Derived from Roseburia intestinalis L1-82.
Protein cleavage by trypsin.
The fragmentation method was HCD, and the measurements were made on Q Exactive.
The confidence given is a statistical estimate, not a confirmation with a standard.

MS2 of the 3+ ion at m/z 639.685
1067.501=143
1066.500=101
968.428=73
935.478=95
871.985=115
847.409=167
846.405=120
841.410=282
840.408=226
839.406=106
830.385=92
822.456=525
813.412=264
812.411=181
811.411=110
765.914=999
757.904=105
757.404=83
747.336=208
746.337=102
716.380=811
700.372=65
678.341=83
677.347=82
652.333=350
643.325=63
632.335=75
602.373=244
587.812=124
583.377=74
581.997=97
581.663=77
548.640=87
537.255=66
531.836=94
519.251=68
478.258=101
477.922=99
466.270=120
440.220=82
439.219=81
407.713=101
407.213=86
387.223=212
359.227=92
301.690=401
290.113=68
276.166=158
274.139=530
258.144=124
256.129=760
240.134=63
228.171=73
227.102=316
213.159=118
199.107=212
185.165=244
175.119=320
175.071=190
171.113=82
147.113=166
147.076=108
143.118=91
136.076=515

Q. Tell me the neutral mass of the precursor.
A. 1916.033 Da, i.e. (m/z − 1.00728) × 3.

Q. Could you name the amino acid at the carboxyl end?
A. Arginine, R.

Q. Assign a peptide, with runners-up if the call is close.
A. SSVIVKENETLDSALRR, probability 0.99

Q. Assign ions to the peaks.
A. a2 (147.076) | b2 (175.071) | y1 (175.119) | internal-VI-CO (185.165) | internal-VI (213.159) | internal-VK (228.171) | internal-KE-H2O (240.134) | b3-H2O (256.129) | internal-KE (258.144) | b3 (274.139) | y5++ (301.690) | a4 (359.227) | b4 (387.223) | y8++ (466.270) | y14+++ (548.640) | y15+++ (581.663) | y15+++ iso1 (581.997) | y10++ (587.812) | y5 (602.373) | y11-H2O++ (643.325) | y11++ (652.333) | y6-NH3 (700.372) | y12++ (716.380) | y13-NH3++ (757.404) | y13-NH3++ iso1 (757.904) | y13++ (765.914) | y14++ (822.456)